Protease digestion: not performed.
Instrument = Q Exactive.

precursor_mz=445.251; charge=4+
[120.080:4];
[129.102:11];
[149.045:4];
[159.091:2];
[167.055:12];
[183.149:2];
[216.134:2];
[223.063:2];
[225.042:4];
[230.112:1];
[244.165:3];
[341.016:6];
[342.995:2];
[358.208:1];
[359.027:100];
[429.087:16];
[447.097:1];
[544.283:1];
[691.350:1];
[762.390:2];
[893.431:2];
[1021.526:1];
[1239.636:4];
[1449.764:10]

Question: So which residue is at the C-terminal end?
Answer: The residue is lysine (K).

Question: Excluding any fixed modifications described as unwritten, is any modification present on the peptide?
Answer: No reportable modification.

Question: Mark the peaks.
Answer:
* 244.165 = y2 +PK
* 358.208 = y3 +N
* 544.283 = y4 +W
* 691.350 = y5 +F
* 762.390 = y6 +A
* 893.431 = y7 +M
* 1021.526 = y8 +K
* 1239.636 = y10 +FA
* 1449.764 = y12 +PI
* 129.102 = y1-18
* 120.080 = immonium F
* 159.091 = immonium W

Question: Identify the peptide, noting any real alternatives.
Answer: LSKPIFAKMAFWNPK
Conf.: 99%

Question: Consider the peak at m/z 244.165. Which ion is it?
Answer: m/z: 244.165 | Ion: y2 | Description: the last 2 residues (PK), charge 1+